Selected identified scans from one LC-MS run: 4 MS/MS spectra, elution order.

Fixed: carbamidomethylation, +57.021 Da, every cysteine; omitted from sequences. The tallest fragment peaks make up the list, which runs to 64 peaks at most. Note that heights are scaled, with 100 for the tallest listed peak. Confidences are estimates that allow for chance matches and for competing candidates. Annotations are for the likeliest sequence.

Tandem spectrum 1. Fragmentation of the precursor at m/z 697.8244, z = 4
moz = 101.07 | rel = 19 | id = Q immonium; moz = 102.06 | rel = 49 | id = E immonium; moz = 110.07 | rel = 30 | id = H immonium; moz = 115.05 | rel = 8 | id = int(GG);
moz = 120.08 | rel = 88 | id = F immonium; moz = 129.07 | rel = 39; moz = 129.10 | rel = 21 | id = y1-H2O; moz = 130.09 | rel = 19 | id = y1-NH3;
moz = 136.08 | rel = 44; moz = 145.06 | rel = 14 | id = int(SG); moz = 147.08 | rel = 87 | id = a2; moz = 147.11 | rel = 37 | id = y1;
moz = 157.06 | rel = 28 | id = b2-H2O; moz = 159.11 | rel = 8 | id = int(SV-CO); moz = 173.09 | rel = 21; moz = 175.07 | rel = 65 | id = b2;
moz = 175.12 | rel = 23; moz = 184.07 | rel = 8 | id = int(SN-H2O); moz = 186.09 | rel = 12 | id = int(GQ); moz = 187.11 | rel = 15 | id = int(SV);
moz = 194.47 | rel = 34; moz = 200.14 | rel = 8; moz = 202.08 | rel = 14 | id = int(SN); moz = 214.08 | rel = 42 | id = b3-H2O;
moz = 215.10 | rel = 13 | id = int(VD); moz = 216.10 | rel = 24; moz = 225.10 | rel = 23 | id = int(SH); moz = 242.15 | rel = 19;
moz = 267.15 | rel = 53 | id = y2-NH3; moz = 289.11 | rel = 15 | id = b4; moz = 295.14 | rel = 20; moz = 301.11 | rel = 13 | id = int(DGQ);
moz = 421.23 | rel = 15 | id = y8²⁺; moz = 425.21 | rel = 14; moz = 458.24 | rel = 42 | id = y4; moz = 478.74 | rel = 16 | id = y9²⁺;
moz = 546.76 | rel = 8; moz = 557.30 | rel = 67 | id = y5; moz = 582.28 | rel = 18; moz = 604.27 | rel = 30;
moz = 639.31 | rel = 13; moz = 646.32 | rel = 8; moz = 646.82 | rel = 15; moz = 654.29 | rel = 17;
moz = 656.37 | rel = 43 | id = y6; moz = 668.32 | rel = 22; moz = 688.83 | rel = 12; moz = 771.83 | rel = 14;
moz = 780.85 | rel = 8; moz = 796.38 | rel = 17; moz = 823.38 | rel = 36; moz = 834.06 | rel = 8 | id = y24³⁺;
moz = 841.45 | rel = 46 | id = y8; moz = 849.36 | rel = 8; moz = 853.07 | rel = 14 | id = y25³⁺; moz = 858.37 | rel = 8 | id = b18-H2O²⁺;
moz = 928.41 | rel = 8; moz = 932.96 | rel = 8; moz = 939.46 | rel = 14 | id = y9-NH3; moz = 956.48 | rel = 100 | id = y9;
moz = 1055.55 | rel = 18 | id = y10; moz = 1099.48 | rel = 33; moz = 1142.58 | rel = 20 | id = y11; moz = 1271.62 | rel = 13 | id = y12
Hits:
- SSGGGGSSSNFHINVEESVDGQVVSSHK, highly likely
Calculated mass: 2787.2696 Da
Precursor error: -0.4 ppm
Cleavages seen: 12 of 27
Precursor neutral mass: 2787.268 Da

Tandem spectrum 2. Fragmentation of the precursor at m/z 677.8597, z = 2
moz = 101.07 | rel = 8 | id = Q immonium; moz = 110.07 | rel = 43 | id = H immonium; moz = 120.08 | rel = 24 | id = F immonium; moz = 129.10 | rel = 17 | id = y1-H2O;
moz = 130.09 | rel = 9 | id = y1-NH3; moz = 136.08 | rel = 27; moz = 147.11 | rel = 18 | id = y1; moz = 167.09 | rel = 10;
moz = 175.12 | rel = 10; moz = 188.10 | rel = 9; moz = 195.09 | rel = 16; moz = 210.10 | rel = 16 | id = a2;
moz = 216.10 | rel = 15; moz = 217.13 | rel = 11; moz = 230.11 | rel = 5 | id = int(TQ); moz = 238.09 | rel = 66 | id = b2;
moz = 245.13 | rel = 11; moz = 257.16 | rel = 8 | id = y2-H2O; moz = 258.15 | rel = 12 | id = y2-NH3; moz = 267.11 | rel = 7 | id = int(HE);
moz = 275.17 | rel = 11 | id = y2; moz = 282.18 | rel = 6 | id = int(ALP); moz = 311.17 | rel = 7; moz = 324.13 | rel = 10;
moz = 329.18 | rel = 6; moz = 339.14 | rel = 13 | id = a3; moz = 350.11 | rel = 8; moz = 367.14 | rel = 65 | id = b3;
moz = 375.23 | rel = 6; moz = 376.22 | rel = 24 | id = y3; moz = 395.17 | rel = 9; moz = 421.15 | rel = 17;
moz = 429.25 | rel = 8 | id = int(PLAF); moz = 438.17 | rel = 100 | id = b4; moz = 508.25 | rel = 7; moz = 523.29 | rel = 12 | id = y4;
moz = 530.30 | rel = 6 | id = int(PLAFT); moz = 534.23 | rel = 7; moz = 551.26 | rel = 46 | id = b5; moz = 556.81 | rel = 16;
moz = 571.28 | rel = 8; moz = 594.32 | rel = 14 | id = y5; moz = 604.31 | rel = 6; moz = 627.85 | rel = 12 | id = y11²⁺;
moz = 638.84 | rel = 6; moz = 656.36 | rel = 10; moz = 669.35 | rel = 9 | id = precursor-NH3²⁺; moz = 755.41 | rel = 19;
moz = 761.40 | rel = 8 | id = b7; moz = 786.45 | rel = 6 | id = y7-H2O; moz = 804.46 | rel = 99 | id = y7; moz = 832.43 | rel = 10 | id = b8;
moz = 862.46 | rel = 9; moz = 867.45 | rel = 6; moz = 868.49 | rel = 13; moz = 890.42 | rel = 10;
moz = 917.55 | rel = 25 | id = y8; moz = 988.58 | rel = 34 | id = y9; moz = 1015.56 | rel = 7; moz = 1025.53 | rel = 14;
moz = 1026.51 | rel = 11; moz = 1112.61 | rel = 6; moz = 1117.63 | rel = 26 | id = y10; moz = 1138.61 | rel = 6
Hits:
- [+43.0058]-GHEALPLAFTQK, almost certain
Calculated mass: 1353.7041 Da
Precursor error: +0.6 ppm
Cleavages seen: 10 of 11
Precursor neutral mass: 1353.705 Da

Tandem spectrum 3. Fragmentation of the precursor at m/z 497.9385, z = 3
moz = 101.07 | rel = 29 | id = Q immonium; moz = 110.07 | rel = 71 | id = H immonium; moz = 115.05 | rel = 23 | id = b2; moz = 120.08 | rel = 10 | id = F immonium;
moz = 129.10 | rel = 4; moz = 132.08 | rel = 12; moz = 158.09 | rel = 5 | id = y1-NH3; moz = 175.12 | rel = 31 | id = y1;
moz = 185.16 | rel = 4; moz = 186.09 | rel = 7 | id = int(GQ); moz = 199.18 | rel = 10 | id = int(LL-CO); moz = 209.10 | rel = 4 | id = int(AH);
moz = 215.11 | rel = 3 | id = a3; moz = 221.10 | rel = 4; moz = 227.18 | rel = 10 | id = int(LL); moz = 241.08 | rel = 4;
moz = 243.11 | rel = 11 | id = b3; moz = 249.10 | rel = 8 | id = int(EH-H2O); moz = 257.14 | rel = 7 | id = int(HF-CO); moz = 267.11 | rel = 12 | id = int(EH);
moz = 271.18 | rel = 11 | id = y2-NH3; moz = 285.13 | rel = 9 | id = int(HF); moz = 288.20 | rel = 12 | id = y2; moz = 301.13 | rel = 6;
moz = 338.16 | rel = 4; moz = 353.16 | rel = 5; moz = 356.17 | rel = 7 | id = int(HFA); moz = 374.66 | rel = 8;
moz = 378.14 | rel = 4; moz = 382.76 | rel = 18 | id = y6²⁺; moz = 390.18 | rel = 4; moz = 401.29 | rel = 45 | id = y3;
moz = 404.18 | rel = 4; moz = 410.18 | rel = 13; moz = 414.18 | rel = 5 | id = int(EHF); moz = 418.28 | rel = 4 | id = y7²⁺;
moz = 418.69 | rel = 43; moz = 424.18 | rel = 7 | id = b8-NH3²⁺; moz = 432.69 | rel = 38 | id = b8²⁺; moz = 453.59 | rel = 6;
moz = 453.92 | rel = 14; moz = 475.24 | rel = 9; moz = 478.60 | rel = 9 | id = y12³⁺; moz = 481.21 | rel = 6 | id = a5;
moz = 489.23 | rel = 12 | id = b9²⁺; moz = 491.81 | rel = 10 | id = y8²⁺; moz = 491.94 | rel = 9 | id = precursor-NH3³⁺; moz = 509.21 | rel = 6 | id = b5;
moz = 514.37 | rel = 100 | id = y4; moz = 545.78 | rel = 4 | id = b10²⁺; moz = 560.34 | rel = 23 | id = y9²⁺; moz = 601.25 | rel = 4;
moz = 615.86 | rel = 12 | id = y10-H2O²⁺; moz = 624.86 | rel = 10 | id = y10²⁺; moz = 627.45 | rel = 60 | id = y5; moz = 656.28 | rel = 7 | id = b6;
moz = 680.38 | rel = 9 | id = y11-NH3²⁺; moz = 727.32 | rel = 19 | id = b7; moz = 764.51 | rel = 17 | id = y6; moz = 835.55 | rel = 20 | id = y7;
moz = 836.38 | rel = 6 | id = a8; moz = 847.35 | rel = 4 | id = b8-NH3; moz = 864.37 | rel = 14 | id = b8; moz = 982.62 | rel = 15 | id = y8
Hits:
- GGQEHFAHLLILR selected as M+1, highly likely
Calculated mass: 1489.8154 Da
Cleavages seen: 12 of 12
Precursor neutral mass: 1490.794 Da (M+1 peak)

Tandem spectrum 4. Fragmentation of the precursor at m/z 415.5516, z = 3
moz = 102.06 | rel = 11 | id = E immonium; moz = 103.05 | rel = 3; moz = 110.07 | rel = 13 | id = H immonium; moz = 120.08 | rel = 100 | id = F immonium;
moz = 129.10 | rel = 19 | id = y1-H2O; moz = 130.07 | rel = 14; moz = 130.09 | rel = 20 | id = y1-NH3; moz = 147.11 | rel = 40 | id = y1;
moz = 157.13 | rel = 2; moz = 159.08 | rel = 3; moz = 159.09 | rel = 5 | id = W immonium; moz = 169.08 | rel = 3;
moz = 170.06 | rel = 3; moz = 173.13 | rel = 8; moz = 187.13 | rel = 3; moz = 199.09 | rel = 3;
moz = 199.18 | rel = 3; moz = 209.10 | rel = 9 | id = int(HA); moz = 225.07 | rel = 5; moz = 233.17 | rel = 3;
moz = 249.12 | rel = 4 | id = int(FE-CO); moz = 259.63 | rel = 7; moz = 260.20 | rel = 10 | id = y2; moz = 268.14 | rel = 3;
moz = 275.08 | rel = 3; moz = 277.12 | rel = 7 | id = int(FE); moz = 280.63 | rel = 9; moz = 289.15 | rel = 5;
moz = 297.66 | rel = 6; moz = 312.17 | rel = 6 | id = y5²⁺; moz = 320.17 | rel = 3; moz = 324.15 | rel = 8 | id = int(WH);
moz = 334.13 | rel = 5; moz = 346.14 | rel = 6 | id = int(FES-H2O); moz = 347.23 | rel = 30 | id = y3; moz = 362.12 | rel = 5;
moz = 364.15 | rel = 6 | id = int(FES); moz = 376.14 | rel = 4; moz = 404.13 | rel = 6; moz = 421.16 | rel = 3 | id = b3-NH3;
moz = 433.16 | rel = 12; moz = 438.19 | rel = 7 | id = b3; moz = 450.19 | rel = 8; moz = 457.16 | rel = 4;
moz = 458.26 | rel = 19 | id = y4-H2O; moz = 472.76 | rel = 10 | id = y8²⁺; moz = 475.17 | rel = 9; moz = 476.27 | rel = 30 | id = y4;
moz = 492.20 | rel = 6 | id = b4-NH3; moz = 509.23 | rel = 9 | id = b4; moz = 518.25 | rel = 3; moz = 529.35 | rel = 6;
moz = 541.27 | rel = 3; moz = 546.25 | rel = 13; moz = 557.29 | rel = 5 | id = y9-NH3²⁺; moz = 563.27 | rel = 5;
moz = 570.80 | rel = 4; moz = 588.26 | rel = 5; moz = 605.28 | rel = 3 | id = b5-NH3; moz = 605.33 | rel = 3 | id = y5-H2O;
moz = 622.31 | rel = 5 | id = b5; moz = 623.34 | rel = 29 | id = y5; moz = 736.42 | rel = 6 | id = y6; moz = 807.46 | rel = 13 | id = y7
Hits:
- NWHALFESIK, almost certain
Calculated mass: 1243.6350 Da
Precursor error: -1.6 ppm
Cleavages seen: 8 of 9
Precursor neutral mass: 1243.633 Da

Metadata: Species of origin: Homo sapiens. Recorded for this sample: material: saliva; clinical group: healthy; fraction: 3. The fragmentation method was HCD.